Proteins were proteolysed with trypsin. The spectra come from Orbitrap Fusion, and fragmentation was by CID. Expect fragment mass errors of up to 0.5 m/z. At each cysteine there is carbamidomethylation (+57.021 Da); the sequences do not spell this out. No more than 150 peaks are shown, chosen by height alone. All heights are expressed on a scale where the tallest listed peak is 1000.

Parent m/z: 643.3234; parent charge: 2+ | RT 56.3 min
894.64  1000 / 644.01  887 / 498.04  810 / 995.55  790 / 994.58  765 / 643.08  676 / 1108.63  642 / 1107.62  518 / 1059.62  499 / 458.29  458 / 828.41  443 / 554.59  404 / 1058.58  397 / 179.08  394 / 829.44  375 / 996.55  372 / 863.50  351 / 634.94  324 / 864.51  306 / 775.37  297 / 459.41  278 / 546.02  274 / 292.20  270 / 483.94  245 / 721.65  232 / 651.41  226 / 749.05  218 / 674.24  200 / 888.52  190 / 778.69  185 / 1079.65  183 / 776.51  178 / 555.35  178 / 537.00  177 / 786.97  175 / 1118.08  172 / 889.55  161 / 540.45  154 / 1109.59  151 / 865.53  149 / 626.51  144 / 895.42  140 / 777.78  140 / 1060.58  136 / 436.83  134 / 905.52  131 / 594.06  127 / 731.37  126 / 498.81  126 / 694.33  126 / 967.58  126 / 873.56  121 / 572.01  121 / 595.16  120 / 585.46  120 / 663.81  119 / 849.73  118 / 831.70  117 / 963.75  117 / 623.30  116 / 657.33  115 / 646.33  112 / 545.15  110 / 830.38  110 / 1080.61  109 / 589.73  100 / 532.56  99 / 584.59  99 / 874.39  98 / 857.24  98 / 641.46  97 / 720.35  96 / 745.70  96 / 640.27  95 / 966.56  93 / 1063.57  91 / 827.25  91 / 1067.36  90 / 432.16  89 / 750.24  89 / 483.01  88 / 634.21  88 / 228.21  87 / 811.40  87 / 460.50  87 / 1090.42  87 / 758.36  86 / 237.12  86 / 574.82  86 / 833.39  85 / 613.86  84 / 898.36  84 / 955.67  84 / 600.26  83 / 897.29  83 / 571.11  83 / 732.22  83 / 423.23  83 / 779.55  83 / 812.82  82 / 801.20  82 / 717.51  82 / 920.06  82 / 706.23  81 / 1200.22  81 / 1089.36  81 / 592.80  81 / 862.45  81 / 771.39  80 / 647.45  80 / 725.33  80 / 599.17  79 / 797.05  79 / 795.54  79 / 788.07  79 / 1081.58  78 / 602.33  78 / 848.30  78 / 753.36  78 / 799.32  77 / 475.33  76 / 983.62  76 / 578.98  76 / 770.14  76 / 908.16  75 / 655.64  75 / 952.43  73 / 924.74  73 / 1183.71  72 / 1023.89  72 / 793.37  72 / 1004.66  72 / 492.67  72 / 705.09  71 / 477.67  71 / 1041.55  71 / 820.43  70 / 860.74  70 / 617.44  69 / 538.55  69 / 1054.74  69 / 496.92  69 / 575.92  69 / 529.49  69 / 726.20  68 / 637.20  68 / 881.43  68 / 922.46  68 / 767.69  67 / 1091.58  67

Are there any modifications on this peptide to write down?
No, there is none to report.

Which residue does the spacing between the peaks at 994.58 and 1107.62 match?
Difference 113.04, in line with leucine or isoleucine (L/I) (residue mass 113.08).

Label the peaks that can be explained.
m/z 179.08: y1
m/z 292.20: y2
m/z 423.23: y3
m/z 731.37: y6
m/z 828.41: y7
m/z 458.29: b4
m/z 863.50: b8
m/z 994.58: b9
m/z 498.04: b9(2+)
m/z 1107.62: b10
m/z 554.59: b10(2+)
m/z 811.40: y7-17

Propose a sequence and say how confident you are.
LSTRPPPNMIC
Est. probability: 99%